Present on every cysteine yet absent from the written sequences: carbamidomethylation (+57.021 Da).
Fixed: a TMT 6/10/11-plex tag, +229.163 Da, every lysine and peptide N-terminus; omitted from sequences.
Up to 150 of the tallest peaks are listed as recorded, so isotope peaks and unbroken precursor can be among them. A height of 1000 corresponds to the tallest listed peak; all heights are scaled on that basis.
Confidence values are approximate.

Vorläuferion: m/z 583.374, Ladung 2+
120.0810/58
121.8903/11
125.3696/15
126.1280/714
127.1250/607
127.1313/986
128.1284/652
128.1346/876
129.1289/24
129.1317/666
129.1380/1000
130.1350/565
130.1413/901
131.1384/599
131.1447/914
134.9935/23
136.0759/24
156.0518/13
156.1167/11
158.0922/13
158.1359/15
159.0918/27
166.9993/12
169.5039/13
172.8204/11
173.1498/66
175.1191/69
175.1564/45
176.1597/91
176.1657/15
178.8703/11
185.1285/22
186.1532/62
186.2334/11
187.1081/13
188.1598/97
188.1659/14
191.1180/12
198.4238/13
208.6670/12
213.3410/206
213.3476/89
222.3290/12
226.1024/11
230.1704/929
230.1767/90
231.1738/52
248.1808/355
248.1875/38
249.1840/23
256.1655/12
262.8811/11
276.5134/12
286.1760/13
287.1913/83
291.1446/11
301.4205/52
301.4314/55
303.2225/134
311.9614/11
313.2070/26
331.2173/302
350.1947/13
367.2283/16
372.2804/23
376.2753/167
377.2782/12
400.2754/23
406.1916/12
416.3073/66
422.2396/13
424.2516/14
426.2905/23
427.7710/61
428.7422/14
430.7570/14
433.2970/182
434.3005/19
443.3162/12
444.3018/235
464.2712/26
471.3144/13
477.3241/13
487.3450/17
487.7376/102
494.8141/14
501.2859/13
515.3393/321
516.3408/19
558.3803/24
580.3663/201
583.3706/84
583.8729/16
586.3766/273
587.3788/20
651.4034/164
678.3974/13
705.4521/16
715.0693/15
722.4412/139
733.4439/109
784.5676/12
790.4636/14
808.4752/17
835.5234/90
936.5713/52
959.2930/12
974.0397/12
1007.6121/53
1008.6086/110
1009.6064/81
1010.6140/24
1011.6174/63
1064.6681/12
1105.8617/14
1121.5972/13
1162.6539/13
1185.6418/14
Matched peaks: y1 +K = 376.2753 | y2 +G = 433.2970 | y3 +F = 580.3663 | y4 +A = 651.4034 | y5 +A = 722.4412 | y6 +L = 835.5234 | b1 +T = 331.2173 | b2 +L = 444.3018 | b3 +A = 515.3393 | b4 +A = 586.3766 | b5 +F = 733.4439 | b6 +G = 790.4636 | b2-H2O = 426.2905 | a1 = 303.2225 | a2 = 416.3073 | a3 = 487.3450 | a4 = 558.3803 | a5 = 705.4521 | precursor^2+ = 583.3706 | int LA = 185.1285 | int LAA = 256.1655 | immonium F = 120.0810 | intact tag = 230.1704 | tag reporter = 126.1280 | tag reporter = 127.1250 | tag reporter = 127.1313 | tag reporter = 128.1284 | tag reporter = 128.1346 | tag reporter = 129.1289 | tag reporter = 129.1317 | tag reporter = 129.1380 | tag reporter = 130.1350 | tag reporter = 130.1413 | tag reporter = 131.1384 | tag reporter = 131.1447 | intact tag isotope = 231.1738 | y1 isotope = 377.2782 | y2 isotope = 434.3005 | b3 isotope = 516.3408 | precursor^2+ isotope = 583.8729 | b4 isotope = 587.3788
Suggested sequence: TLAAFGK
Conf.: confident
Runners-up: nothing close
Theoretical neutral mass: 1164.7272 Da
Bonds covered: 6 of 6
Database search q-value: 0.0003
Residues the ladder does not order: none

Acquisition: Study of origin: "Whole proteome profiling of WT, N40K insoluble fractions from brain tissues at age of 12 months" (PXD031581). The sample originates from Mus musculus. Enzyme: trypsin. Instrument: Q Exactive HF, HCD.